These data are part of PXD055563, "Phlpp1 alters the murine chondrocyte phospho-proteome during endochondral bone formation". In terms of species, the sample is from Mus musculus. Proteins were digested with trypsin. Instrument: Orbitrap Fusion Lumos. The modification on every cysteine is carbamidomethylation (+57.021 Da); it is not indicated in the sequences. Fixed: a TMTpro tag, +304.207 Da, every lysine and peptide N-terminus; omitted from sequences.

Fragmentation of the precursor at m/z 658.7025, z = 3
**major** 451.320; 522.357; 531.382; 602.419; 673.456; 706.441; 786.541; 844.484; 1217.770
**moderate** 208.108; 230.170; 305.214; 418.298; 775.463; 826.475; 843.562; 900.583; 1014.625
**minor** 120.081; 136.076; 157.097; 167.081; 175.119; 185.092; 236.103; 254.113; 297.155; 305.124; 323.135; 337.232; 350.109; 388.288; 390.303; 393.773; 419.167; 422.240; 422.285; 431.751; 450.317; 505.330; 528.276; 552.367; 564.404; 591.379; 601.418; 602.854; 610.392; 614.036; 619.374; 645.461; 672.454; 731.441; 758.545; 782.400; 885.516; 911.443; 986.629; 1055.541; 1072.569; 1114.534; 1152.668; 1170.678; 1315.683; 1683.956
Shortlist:
#1 LLAALGGNSS(ph)PSAK (0.98)
Modified residues: phosphorylation on S10
Elemental formula: C71[13C]14H147N18[15N]4O28P
Theoretical neutral mass: 1973.0844 Da
Share of listed intensity explained: 67%
Measured neutral mass: 1973.086 Da
Peptide ends: one end was not made by the enzyme
Identified fragments:
- 451.320: y1
- 522.357: y2
- 706.441: y4
- 418.298: b1
- 531.382: b2
- 602.419: b3
- 673.456: b4
- 786.541: b5
- 843.562: b6
- 900.583: b7
- 1014.625: b8
- 505.330: y2-17
- 591.379: y3-18
- 775.463: y5-98
- 431.751: y6-98^2+
- 1170.678: b10-98
- 390.303: a1
- 645.461: a4
- 758.545: a5
- 986.629: a8
- 157.097: PS-28 internal
- 167.081: PS-18 internal
- 185.092: PS internal
- 305.214: intact tag